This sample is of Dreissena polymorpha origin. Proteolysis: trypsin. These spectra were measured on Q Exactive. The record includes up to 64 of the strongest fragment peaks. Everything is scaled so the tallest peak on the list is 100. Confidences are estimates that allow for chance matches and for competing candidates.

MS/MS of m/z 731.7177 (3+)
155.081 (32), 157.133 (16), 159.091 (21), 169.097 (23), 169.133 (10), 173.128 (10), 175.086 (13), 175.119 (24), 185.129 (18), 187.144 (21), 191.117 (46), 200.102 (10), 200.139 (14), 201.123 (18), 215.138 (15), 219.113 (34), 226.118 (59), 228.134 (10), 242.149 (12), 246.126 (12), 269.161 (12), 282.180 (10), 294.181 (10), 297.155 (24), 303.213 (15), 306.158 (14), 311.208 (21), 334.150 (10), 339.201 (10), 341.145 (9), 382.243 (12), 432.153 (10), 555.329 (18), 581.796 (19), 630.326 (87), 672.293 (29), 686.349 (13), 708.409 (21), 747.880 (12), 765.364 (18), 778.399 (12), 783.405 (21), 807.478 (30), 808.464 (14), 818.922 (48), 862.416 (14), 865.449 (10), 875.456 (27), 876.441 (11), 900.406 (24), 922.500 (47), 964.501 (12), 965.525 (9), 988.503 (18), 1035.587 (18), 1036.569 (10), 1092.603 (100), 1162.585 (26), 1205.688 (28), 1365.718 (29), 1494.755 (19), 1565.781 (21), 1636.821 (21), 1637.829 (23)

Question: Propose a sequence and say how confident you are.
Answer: FAGPAIAAEC[Carbamidomethyl]IGLDVYRLEK
How sure: 99%

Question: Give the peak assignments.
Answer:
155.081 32 ?
157.133 16 ?
159.091 21 ?
169.097 23 ?
169.133 10 ?
173.128 10 ?
175.086 13 ?
175.119 24 ?
185.129 18 ?
187.144 21 ?
191.117 46 a2+
200.102 10 ?
200.139 14 ?
201.123 18 ?
215.138 15 ?
219.113 34 b2+
226.118 59 int AGP
228.134 10 ?
242.149 12 ?
246.126 12 ?
269.161 12 ?
282.180 10 int PAI
294.181 10 ?
297.155 24 int AGPA
303.213 15 ?
306.158 14 ?
311.208 21 ?
334.150 10 ?
339.201 10 int GPAI
341.145 9 ?
382.243 12 ?
432.153 10 int AAEC[Carbamidomethyl]
555.329 18 ?
581.796 19 ?
630.326 87 ?
672.293 29 ?
686.349 13 ?
708.409 21 y5+
747.880 12 y12++
765.364 18 ?
778.399 12 ?
783.405 21 y13++
807.478 30 y6+
808.464 14 ?
818.922 48 y14++
862.416 14 ?
865.449 10 ?
875.456 27 y15++
876.441 11 ?
900.406 24 ?
922.500 47 y7+
964.501 12 ?
965.525 9 ?
988.503 18 ?
1035.587 18 y8+
1036.569 10 ?
1092.603 100 y9+
1162.585 26 ?
1205.688 28 y10+
1365.718 29 y11+
1494.755 19 y12+
1565.781 21 y13+
1636.821 21 y14+
1637.829 23 y14+ iso1